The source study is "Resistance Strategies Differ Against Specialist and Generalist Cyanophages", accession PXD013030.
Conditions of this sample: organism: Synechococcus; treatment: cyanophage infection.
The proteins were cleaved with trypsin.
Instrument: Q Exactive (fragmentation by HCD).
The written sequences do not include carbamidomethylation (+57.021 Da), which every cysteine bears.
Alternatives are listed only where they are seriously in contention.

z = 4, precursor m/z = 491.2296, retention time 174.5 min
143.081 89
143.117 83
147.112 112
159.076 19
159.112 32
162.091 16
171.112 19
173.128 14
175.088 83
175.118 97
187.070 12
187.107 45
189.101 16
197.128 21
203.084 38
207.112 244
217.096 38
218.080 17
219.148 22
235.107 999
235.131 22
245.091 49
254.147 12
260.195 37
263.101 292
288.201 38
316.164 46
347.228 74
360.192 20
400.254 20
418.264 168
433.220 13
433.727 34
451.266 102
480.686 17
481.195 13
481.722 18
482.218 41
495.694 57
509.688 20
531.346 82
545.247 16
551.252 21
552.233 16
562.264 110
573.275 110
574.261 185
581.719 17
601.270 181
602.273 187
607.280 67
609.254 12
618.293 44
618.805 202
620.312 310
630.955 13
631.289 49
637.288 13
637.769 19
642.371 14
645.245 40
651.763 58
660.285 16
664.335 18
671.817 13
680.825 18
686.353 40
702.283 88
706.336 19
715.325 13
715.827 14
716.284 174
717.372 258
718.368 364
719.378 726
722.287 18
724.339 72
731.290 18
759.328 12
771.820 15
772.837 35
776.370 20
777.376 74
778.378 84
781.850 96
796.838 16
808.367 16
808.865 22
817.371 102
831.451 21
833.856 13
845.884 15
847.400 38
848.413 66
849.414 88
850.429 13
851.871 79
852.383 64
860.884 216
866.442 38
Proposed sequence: AAVSADSSGSFIGGGELASLK with a calcium ion in place of two protons (+37.947 Da); the site is not settled
Conf.: strong, 90%
Not ruled out: nothing close
Peak identities: 147.112 y1+, 260.195 y2+, 347.228 y3+, 418.264 y4+, 531.346 y5+, 680.825 y14++, 724.339 y15++, 781.850 y16++, 817.371 y17++, 860.884 y18++, 143.081 b2+, 602.273 b7+, 400.254 y4-H2O+, 852.383 y9-NH3+, 671.817 y14-H2O++, 715.325 y15-H2O++, 715.827 y15-NH3++, 772.837 y16-H2O++, 808.367 y17-H2O++, 808.865 y17-NH3++, 851.871 y18-H2O++